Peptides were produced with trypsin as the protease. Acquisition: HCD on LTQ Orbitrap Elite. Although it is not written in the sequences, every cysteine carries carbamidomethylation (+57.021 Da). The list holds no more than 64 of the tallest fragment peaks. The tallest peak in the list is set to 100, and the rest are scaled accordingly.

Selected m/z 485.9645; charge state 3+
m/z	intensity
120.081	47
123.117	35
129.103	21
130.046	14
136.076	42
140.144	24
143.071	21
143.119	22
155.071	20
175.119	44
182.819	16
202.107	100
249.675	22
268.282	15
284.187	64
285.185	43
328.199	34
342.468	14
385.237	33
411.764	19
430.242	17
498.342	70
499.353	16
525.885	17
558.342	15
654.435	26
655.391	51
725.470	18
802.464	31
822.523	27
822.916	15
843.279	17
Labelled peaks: 175.12 is y1; 202.11 is b4-NH3(2+); 249.68 is y4(2+); 411.76 is y8(2+); 430.24 is b9(2+); 498.34 is y4; 654.44 is y6; 655.39 is y13-H2O(2+); 725.47 is y7; 802.46 is b8; 822.52 is y8
Top candidate: KHPGTLPAGVPLLR, 0.90
Mods: none
Formula: C67H114N20O16
Monoisotopic mass: 1454.8722 Da
Precursor mass error: -0.3 ppm
Cleavages seen: 6 of 13
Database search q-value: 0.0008
Observed mass: 1454.872 Da